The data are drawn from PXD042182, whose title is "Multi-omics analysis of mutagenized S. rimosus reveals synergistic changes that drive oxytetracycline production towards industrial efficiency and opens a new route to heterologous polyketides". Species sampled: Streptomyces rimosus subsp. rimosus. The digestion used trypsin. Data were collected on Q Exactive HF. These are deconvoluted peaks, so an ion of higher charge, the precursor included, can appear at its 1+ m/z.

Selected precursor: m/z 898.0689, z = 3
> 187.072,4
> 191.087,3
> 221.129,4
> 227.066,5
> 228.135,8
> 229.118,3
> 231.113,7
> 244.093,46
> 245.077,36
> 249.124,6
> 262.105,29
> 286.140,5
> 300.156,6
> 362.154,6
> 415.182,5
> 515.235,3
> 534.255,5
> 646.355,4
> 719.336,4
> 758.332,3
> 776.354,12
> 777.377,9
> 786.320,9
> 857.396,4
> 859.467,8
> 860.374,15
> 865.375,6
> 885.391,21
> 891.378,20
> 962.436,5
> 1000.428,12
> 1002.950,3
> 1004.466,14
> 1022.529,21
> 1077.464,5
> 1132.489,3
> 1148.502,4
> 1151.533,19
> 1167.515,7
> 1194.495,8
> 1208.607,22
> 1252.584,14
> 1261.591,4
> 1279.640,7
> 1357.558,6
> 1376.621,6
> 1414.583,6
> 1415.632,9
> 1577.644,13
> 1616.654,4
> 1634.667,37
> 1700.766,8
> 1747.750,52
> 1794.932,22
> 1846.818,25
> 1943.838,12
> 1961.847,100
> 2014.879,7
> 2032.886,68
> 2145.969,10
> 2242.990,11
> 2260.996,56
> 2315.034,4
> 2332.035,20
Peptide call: TC[Carbamidomethyl]TGTQHVN[Deamidated]GHYGYGIVDALDAVQD
How sure: firm, 98%
PTMs: carbamidomethylation on C2 and deamidation on N9; Calculated mass: 2691.1871 Da; Error: -0.8 ppm; Explained intensity: 67%; Protein match: Thermophilic serine proteinase (SRIMR7_31970, A0ABY3Z8Z8); Residues: 483-507; Species: Streptomyces rimosus; Residues the ladder does not order: T1-H7, N9-H11, Q24-D25
Peak identities: [(262.105, "y2"), (786.320, "b7"), (885.391, "b8"), (1194.495, "b11"), (1357.558, "b12"), (1414.583, "b13"), (1577.644, "b14"), (1634.667, "b15"), (1747.750, "b16"), (1846.818, "b17"), (1961.847, "b18"), (2032.886, "b19"), (2145.969, "b20"), (2260.996, "b21"), (2332.035, "b22"), (244.093, "y2-H2O"), (245.077, "y2-NH3"), (415.182, "y4-NH3"), (1261.591, "y12-NH3"), (1616.654, "b15-H2O"), (865.375, "b16-H2O^2"), (1943.838, "b18-H2O"), (2014.879, "b19-H2O"), (2242.990, "b21-H2O"), (857.396, "a8"), (187.072, "internal-DA"), (228.135, "internal-VQ"), (229.118, "internal-LD"), (286.140, "internal-VDA"), (300.156, "internal-DAL")]